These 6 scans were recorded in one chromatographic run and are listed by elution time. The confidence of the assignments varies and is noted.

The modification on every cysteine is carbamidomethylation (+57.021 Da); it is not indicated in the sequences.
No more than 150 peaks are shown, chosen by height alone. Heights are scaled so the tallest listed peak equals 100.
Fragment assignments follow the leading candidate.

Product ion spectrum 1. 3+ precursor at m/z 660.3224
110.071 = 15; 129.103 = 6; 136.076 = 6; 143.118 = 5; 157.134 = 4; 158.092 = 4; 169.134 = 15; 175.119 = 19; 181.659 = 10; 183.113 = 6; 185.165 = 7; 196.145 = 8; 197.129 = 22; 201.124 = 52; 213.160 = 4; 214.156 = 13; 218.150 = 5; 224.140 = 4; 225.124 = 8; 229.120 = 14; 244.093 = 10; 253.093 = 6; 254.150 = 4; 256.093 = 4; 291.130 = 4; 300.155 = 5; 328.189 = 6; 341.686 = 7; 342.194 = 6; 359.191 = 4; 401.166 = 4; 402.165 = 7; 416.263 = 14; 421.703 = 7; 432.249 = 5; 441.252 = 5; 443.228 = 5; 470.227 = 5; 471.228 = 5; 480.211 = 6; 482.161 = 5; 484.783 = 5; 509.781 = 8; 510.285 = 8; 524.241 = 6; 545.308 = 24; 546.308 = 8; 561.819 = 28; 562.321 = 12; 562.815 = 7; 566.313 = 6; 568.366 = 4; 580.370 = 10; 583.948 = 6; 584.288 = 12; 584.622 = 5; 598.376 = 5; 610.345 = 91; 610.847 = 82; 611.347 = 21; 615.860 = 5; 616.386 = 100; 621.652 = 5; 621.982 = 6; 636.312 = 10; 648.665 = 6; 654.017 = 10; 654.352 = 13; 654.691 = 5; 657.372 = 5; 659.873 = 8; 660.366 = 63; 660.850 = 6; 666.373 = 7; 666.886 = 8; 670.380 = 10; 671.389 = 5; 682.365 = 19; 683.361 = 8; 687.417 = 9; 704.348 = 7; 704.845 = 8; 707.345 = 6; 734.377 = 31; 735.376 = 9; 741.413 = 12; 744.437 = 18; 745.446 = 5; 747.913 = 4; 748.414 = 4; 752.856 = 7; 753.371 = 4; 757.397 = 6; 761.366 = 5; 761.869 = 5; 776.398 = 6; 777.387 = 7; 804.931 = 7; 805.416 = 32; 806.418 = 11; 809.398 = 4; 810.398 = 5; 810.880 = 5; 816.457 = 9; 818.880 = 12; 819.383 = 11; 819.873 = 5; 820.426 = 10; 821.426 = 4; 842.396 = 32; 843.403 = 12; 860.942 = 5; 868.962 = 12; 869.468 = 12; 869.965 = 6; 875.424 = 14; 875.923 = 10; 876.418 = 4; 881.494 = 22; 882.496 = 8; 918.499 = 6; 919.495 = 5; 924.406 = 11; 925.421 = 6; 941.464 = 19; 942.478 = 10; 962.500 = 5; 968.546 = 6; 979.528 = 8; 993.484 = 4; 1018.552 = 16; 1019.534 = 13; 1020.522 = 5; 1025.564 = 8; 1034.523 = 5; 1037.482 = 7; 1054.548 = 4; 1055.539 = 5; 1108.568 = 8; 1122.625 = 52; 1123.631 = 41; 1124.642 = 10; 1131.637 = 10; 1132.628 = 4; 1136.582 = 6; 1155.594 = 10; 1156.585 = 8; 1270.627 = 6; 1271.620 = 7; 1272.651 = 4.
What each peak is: y(1) +R at 175.119, y(3) +IQ at 416.263, y(4) +E at 545.308, y(5) +H at 682.365, y(5)²⁺ at 341.686, y(6) +C at 842.396, y(6)²⁺ at 421.703, y(7) +V at 941.464, y(8) +I at 1054.548, y(9) +T at 1155.594, y(10) +D at 1270.627, y(11)²⁺ +H at 704.348, y(12)²⁺ +N at 761.366, y(13)²⁺ +D at 818.880, y(14)²⁺ +L at 875.424, y(14)³⁺ at 583.948, b(2) +DL at 229.120, b(8) at 924.406, b(9) +I at 1037.482, y(1)-NH3 at 158.092, y(12)-NH3²⁺ at 752.856, a(2) at 201.124, DNHD internal at 482.161, immonium H at 110.071, y(4) isotope at 546.308, y(11)²⁺ isotope at 704.845, y(12)²⁺ isotope at 761.869, y(13)²⁺ isotope at 819.383, y(6) isotope at 843.403, y(14)²⁺ isotope at 875.923, y(14)²⁺ 2nd isotope at 876.418, y(10) isotope at 1271.620
Best match: DLLDNHDTIVCHEIQR isolated at M+1
How sure: 99%
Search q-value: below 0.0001

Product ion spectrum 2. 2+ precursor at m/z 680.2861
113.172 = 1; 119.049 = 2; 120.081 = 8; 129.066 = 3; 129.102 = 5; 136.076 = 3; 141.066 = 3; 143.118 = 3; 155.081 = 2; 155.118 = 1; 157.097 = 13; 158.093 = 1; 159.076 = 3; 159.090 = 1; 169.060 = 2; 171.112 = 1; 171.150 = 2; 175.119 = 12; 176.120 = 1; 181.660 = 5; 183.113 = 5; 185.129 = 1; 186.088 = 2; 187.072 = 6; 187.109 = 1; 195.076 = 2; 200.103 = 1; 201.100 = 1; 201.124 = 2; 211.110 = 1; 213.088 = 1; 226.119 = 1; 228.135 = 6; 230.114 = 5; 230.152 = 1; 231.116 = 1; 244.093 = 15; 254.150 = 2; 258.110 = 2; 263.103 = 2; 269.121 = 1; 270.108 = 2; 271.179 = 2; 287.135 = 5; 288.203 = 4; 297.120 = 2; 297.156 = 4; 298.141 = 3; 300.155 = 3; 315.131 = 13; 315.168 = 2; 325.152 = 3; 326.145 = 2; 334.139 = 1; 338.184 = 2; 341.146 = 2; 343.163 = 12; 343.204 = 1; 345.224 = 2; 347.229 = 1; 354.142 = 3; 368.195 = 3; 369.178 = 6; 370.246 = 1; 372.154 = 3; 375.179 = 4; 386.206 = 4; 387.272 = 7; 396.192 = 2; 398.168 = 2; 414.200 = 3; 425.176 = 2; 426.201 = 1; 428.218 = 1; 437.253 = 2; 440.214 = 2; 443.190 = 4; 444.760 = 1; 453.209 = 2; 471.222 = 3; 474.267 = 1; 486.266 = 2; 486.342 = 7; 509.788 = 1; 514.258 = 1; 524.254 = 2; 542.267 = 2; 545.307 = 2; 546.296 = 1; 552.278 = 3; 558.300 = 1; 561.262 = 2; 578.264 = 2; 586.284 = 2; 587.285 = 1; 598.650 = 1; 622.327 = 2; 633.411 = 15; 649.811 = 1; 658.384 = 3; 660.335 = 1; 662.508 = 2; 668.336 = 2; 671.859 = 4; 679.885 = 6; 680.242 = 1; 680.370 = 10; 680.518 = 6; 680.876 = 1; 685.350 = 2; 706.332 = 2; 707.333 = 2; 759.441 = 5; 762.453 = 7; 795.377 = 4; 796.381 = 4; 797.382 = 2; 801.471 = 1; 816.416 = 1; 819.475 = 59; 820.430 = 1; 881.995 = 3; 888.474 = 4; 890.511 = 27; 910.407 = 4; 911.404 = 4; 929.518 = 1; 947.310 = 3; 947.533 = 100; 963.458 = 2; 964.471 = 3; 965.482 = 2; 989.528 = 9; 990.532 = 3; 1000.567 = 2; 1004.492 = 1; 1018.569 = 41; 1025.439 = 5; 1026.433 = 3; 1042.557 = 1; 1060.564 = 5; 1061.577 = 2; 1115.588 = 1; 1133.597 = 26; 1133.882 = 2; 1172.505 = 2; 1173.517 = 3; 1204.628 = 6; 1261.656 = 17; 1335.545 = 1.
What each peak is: y(1) +R at 175.119, y(2) +Y at 338.184, y(3) +V at 437.253, y(4) +D at 552.278, y(6) +GW at 795.377, y(7) +D at 910.407, y(8) +D at 1025.439, y(9) +F at 1172.505, b(2) +GE at 187.072, b(3) +F at 334.139, y(1)-NH3 at 158.093, b(2)-H2O at 169.060, a(2) at 159.076, immonium F at 120.081, immonium Y at 136.076, immonium W at 159.090, y(1) isotope at 176.120, y(6) isotope at 796.381, y(6) 2nd isotope at 797.382, y(7) isotope at 911.404, y(9) isotope at 1173.517
Best match: GEFDDGWDVYR isolated at M+1
How sure: 90%
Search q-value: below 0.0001

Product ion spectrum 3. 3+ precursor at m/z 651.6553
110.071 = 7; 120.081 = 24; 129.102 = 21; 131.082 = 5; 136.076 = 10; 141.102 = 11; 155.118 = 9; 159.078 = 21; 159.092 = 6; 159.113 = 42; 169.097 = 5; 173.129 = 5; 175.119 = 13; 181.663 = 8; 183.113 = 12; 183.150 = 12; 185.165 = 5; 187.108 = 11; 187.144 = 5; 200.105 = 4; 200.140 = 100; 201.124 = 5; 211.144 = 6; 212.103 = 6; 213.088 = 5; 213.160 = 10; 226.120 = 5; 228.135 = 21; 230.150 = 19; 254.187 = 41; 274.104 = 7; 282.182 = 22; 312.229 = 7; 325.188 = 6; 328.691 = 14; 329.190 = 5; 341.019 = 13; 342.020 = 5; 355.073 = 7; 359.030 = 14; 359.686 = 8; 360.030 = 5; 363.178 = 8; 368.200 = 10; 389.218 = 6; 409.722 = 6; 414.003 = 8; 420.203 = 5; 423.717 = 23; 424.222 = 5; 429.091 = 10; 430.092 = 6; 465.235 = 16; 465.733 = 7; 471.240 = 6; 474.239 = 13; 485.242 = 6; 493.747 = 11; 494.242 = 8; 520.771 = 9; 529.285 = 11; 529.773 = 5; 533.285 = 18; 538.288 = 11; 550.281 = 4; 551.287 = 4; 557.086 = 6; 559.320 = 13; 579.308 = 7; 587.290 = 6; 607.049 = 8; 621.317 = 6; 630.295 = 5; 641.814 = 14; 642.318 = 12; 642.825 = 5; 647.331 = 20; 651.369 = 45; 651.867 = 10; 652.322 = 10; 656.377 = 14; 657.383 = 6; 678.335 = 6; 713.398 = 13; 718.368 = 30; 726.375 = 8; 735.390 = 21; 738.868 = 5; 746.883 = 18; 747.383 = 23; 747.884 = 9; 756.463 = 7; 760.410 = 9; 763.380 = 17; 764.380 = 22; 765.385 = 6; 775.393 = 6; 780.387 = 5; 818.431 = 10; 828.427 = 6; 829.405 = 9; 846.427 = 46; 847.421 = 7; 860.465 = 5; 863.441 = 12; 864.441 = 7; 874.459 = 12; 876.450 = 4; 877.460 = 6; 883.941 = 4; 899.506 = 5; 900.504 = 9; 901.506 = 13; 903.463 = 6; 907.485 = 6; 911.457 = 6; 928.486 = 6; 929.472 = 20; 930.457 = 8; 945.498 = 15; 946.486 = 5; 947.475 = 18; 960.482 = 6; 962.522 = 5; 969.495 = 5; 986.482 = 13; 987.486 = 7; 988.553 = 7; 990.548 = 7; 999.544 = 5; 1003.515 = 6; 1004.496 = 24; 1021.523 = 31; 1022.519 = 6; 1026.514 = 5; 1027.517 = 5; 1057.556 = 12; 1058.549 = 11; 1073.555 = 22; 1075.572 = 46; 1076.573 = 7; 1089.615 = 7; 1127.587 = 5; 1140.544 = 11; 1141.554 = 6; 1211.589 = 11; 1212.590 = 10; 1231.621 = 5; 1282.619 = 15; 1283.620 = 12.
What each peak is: y(1) +R at 175.119, y(4) +AWF at 579.308, y(5) +F at 726.375, y(6) +H at 863.441, y(8) +NY at 1140.544, y(9) +A at 1211.589, y(10) +A at 1282.619, y(10)²⁺ at 641.814, y(12)²⁺ +PI at 746.883, b(2) +SV at 187.108, b(2)-H2O at 169.097, a(2) at 159.113, immonium H at 110.071, immonium F at 120.081, immonium Y at 136.076, immonium W at 159.092, y(10)²⁺ isotope at 642.318, y(10)²⁺ 2nd isotope at 642.825, y(12)²⁺ isotope at 747.383, y(12)²⁺ 2nd isotope at 747.884, y(6) isotope at 864.441, y(8) isotope at 1141.554, y(9) isotope at 1212.590, y(10) isotope at 1283.620
Best match: SVTGDPIAANYHFAWFR isolated at M+1
How sure: 95%
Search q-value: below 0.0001

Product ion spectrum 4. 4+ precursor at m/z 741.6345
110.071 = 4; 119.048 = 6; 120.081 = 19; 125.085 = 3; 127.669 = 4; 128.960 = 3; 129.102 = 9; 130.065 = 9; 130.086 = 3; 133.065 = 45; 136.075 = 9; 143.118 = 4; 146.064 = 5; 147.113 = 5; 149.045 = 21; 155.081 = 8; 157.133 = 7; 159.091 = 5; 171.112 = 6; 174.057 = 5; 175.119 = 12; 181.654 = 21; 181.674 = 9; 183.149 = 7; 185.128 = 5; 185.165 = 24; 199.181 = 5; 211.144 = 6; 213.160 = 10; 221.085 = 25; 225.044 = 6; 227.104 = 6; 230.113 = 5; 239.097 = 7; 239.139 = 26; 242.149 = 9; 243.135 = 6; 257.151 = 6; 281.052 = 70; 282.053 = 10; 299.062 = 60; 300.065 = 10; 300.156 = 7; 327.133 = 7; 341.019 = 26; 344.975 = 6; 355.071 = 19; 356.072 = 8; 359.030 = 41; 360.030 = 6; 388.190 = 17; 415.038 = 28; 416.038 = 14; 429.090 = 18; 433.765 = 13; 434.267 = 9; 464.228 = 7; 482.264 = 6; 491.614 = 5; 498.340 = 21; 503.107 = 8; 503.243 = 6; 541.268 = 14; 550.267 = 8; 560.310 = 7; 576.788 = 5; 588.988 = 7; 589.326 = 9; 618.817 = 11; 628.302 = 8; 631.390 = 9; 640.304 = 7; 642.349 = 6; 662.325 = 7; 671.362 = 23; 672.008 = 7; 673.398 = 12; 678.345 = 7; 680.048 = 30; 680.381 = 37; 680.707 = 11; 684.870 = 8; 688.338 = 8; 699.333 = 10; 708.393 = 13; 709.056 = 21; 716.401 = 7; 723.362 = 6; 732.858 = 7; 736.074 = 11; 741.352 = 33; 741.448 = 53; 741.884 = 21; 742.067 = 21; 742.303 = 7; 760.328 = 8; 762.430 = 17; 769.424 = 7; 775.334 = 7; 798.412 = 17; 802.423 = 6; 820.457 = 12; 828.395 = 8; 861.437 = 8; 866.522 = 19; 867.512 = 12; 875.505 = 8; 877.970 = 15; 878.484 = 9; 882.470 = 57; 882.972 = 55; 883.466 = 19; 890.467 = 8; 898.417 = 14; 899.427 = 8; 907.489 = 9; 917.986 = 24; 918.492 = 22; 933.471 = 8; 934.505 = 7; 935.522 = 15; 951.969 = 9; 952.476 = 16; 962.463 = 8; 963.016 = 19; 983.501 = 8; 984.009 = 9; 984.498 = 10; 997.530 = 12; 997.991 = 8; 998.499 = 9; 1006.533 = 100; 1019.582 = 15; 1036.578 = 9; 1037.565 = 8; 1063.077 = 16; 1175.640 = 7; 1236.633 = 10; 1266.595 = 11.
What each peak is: y(1) +K at 147.113, y(6) at 708.393, y(8) +AV at 878.484, y(9) +G at 935.522, y(10) +T at 1036.578, y(16)²⁺ at 861.437, b(6) at 628.302, b(7) +A at 699.333, b(8) +V at 798.412, b(9)²⁺ +E at 464.228, b(11)²⁺ +AT at 550.267, y(1)-H2O at 129.102, y(1)-NH3 at 130.086, b(11)-H2O²⁺ at 541.268, b(12)-H2O²⁺ at 576.788, immonium Y at 136.075
Best match: GRPTSEAVEATAAILDESQTGAVYDAIVK isolated at M+1
How sure: 85%
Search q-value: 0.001

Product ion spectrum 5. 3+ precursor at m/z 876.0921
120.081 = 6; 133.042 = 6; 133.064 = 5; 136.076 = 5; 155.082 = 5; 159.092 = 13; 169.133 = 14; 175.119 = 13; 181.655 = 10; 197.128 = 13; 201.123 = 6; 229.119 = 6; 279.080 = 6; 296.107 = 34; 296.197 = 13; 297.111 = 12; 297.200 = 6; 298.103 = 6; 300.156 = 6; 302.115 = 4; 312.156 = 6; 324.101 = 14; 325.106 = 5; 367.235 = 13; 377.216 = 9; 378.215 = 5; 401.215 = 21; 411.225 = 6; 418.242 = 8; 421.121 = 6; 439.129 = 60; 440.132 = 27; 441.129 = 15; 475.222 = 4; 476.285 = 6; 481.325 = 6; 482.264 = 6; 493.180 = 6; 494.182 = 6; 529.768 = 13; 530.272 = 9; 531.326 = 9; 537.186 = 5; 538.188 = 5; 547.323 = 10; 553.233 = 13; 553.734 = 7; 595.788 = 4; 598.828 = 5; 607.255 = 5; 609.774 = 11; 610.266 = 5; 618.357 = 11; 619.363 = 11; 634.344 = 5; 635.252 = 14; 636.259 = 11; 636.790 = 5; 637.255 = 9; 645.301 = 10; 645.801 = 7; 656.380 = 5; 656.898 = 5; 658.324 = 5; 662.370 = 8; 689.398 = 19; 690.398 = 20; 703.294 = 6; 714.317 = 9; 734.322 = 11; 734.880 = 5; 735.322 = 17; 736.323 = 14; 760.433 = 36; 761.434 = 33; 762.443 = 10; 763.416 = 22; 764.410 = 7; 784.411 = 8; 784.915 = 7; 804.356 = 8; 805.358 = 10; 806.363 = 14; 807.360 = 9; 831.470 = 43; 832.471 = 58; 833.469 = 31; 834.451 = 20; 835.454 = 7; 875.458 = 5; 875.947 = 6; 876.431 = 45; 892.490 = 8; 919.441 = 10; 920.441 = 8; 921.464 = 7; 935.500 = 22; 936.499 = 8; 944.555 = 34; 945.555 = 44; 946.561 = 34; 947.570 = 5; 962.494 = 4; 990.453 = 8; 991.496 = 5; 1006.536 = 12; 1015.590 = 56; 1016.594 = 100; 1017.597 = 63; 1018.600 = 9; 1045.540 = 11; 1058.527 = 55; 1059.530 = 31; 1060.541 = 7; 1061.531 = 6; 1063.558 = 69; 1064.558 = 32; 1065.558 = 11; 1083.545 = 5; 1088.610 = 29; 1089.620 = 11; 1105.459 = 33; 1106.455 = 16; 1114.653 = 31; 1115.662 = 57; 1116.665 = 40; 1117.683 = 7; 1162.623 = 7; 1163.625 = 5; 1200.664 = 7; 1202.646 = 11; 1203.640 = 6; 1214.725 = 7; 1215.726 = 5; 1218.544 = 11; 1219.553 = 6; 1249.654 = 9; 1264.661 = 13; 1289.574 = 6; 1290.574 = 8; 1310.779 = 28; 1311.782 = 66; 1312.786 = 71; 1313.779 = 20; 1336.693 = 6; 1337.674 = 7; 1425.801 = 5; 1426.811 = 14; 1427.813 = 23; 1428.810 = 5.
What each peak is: y(1) +R at 175.119, y(4) +ATA at 418.242, y(5) +I at 531.326, y(6) +M at 662.370, y(7) +T at 763.416, y(8) +A at 834.451, y(9) +T at 935.500, y(10) +A at 1006.536, y(11) +G at 1063.558, y(12) +V at 1162.623, y(13) +S at 1249.654, y(14) +S at 1336.693, b(6) at 703.294, b(7) +T at 804.356, b(9) +WD at 1105.459, b(9)²⁺ at 553.233, b(10) +L at 1218.544, b(10)²⁺ at 609.774, b(11) +A at 1289.574, b(11)²⁺ at 645.301, y(4)-NH3 at 401.215, y(11)-H2O at 1045.540, DLA internal at 300.156, immonium W at 159.092, b(9)²⁺ isotope at 553.734, b(11)²⁺ isotope at 645.801, b(7) isotope at 805.358, y(8) isotope at 835.454, y(9) isotope at 936.499, y(11) isotope at 1064.558, y(11) 2nd isotope at 1065.558, b(9) isotope at 1106.455, y(12) isotope at 1163.625, b(10) isotope at 1219.553, b(11) isotope at 1290.574
Best match: TRTDNDTWDLASSVGATATMIATAR isolated at M+1
How sure: 99%
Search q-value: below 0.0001

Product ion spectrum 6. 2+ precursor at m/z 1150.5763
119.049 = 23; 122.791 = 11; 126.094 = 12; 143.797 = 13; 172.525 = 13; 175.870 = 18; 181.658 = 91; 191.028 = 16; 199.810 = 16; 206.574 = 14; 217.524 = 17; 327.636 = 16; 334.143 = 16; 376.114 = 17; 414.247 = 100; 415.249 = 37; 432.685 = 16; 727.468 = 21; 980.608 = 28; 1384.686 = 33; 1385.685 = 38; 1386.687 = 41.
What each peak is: y(4) at 414.247, y(12) at 1384.686, y(4) isotope at 415.249, y(12) isotope at 1385.685, y(12) 2nd isotope at 1386.687
Best match: AGAVGLVM(ox)AEPLTYFFSDPAAR isolated at M+1
How sure: 60%

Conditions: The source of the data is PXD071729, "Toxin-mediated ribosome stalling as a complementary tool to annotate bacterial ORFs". In terms of species, the sample is from Mycobacterium tuberculosis H37Rv. Cleavage enzyme: trypsin. The measurements were made on Orbitrap Eclipse.